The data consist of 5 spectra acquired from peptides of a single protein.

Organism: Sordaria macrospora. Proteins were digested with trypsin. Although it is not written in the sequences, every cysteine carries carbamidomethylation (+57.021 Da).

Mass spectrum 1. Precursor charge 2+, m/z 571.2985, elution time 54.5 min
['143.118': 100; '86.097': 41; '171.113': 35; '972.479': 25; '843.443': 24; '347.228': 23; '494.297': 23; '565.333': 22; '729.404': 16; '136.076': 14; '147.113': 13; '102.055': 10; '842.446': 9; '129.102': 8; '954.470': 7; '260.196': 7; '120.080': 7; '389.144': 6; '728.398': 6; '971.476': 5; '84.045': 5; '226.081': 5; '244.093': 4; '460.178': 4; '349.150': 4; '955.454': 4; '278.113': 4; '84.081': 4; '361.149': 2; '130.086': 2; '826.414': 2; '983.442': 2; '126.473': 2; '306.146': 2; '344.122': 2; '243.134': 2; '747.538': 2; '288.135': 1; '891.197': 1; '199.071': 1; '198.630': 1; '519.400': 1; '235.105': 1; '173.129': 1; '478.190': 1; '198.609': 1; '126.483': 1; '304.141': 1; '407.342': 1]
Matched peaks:
- 143.12: a2
- 86.10: immonium L/I
- 171.11: b2
- 347.23: y3
- 494.30: y4
- 565.33: y5
- 136.08: immonium Y
- 147.11: y1
- 102.06: immonium E
- 842.45: y7
- 129.10: y1-H2O
- 260.20: y2
- 120.08: immonium F
- 728.40: y6
- 971.48: y8
- 84.05: immonium E-H2O
- 226.08: internal-EN-H2O
- 244.09: internal-EN
- 349.15: internal-NYA
- 278.11: internal-NY
- 84.08: immonium K-NH3
- 130.09: y1-NH3
- 306.15: internal-AFS
- 243.13: internal-LE
- 288.14: internal-AFS-H2O
- 235.11: internal-YA
- 478.19: internal-ENYA
Peptide matches: {"GLENYAFSLK": "99%"}

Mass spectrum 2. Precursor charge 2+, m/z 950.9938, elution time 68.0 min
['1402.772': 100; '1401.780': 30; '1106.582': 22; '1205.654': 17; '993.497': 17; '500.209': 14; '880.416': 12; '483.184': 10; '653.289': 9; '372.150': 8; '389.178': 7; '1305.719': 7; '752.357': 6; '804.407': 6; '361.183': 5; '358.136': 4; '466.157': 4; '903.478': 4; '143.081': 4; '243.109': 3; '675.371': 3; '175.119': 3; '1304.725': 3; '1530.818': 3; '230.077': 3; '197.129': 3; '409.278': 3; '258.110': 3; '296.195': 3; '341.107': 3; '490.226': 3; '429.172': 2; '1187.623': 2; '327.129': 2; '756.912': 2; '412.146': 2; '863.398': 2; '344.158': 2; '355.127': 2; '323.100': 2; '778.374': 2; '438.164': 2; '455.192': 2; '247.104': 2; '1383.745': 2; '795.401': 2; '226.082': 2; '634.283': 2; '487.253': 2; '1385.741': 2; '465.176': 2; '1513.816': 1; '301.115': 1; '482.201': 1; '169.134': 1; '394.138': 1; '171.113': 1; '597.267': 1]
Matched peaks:
- 1401.78: y12
- 1106.58: y9
- 1205.65: y10
- 993.50: y8
- 500.21: b5
- 880.42: y7
- 483.18: b5-NH3
- 653.29: y5
- 372.15: b4
- 752.36: y6
- 361.18: y3
- 358.14: internal-DNQ
- 143.08: b2
- 243.11: internal-NQ
- 175.12: y1
- 1304.73: y11
- 230.08: internal-DN
- 197.13: internal-PV
- 409.28: internal-PVVL
- 258.11: b3
- 296.20: internal-PVV
- 490.23: y4
- 429.17: internal-ADNQ
- 756.91: y13-NH3++
- 863.40: y7-NH3
- 344.16: y3-NH3
- 355.13: b4-NH3
- 778.37: b8-NH3
- 455.19: internal-DNQP
- 795.40: b8
- 301.12: internal-ADN
- 482.20: b5-H2O
- 169.13: internal-PV-CO
- 597.27: b6
Peptide matches: {"AADNQPVVLIQVYEGER": "99%"}

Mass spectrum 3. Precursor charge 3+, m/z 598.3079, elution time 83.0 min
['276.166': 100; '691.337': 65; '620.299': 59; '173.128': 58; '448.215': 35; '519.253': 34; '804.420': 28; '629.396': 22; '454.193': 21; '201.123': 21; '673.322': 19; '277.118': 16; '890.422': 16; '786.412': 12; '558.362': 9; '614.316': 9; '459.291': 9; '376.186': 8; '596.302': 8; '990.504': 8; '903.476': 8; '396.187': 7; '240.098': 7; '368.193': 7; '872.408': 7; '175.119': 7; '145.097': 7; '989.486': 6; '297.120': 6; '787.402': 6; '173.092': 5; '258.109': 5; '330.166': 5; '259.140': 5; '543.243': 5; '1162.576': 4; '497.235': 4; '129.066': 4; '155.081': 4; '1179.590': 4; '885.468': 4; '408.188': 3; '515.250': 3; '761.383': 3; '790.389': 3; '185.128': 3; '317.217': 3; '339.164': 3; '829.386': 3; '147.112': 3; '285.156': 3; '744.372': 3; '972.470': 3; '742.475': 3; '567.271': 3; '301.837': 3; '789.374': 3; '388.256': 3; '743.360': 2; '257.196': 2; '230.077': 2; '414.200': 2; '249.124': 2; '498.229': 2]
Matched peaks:
- 276.17: y2
- 691.34: y7
- 620.30: y6
- 173.13: a2
- 448.22: y4
- 519.25: y5
- 804.42: y8
- 201.12: b2
- 673.32: y7-H2O
- 277.12: internal-FE
- 890.42: b8
- 786.41: y8-H2O
- 614.32: b6
- 376.19: internal-VFE
- 596.30: b6-H2O
- 240.10: internal-EQ-H2O
- 872.41: b8-H2O
- 175.12: y1
- 145.10: internal-AT-CO
- 989.49: b9
- 787.40: y8-NH3
- 173.09: internal-AT
- 258.11: internal-EQ
- 330.17: b3
- 259.14: y2-NH3
- 1162.58: y11-NH3
- 497.24: b5-H2O
- 129.07: internal-AG
- 155.08: internal-AT-H2O
- 1179.59: y11
- 515.25: b5
- 761.38: b7
- 185.13: internal-LA
- 285.16: internal-QGV
- 972.47: b9-NH3
- 414.20: internal-EQGV
- 249.12: internal-FE-CO
Peptide matches: {"SIEQGVFEVLATAGDTR": "99%"}

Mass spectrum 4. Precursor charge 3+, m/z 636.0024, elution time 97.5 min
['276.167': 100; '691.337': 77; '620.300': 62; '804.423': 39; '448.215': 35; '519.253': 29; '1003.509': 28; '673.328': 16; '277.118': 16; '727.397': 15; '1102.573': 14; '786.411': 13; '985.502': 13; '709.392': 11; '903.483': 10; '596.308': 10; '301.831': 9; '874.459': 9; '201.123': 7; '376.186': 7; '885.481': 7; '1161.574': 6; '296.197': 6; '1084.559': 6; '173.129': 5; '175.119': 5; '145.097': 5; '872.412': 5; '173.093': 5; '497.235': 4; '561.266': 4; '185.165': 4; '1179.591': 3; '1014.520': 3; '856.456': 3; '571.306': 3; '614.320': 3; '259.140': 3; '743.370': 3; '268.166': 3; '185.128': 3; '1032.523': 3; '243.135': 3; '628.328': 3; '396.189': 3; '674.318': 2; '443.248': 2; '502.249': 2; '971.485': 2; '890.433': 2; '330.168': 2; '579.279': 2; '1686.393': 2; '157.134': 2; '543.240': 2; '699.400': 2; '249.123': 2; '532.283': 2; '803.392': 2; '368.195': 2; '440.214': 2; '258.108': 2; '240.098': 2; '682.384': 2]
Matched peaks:
- 276.17: y2
- 691.34: y7
- 620.30: y6
- 804.42: y8
- 448.22: y4
- 519.25: y5
- 1003.51: b9
- 673.33: y7-H2O
- 277.12: internal-FE
- 727.40: b7
- 1102.57: b10
- 786.41: y8-H2O
- 985.50: b9-H2O
- 709.39: b7-H2O
- 903.48: y9
- 874.46: b8
- 201.12: b2
- 376.19: internal-VFE
- 885.48: y9-H2O
- 1161.57: y11-H2O
- 296.20: b3-H2O
- 1084.56: b10-H2O
- 173.13: a2
- 175.12: y1
- 145.10: internal-AT-CO
- 173.09: internal-AT
- 1179.59: y11
- 1014.52: y10-H2O
- 856.46: b8-H2O
- 571.31: b5
- 259.14: y2-NH3
- 185.13: internal-LA
- 1032.52: y10
- 243.14: internal-IE
- 628.33: b6
- 674.32: y7-NH3
- 443.25: b4
- 330.17: internal-SIE
- 157.13: internal-LA-CO
- 699.40: a7
- 249.12: internal-FE-CO
- 258.11: internal-EQ
- 240.10: internal-EQ-H2O
Peptide matches: {"LSIEQGVFEVLATAGDTR": "99%"}

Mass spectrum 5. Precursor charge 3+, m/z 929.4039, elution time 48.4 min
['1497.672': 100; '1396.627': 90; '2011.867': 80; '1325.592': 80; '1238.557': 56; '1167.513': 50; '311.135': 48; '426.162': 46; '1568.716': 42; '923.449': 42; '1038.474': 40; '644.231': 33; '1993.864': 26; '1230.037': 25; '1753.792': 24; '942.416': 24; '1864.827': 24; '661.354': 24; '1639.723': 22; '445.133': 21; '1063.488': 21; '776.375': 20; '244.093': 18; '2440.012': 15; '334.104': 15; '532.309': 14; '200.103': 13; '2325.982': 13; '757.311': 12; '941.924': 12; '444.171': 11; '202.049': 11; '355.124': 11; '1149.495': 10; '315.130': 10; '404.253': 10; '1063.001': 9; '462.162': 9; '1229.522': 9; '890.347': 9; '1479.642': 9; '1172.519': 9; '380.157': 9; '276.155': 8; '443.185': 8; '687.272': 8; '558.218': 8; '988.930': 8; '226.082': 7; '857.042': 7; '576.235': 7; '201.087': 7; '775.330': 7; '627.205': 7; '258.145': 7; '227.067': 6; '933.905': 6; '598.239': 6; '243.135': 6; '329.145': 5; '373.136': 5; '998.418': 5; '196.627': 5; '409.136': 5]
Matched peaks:
- 1497.67: y13
- 1396.63: y12
- 2011.87: y18
- 1325.59: y11
- 1238.56: y10
- 1167.51: y9
- 311.14: b3-H2O
- 426.16: b4-H2O
- 1568.72: y14
- 923.45: y7
- 1038.47: y8
- 644.23: b5-H2O
- 1993.86: y18-H2O
- 1753.79: y16
- 1864.83: y17-H2O
- 661.35: y5
- 1639.72: y15
- 776.38: y6
- 244.09: internal-QD
- 2440.01: y21-H2O
- 334.10: internal-DW[Dioxidation]
- 532.31: y4
- 200.10: internal-AQ
- 2325.98: y20-NH3
- 757.31: b6-H2O
- 941.92: y17++
- 444.17: b4
- 355.12: internal-EEN-H2O
- 1149.50: y9-H2O
- 315.13: internal-AQD
- 404.25: y3
- 1063.00: y19++
- 462.16: internal-QDW[Dioxidation]
- 1229.52: y21++
- 1479.64: y13-H2O
- 276.16: y2
- 576.24: internal-DW[Dioxidation]LE
- 201.09: b2
- 775.33: b6
- 258.15: y2-H2O
- 243.14: internal-LE
- 329.15: b3
- 373.14: internal-EEN
Peptide matches: {"EAQDW[Dioxidation]LEENAATASAEDFDEQKEK": "90%"}

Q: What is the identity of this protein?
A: Endoplasmic reticulum chaperone BiP (SMACR_06157, A0A8S8ZYZ2).

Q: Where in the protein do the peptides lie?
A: LSIEQGVFEVLATAGDTR (245-262), SIEQGVFEVLATAGDTR (246-262), AADNQPVVLIQVYEGER (464-480), GLENYAFSLK (574-583), EAQDWLEENAATASAEDFDEQKEK (610-633).

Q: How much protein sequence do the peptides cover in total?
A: Coverage by residue: 69 of 665 (10%).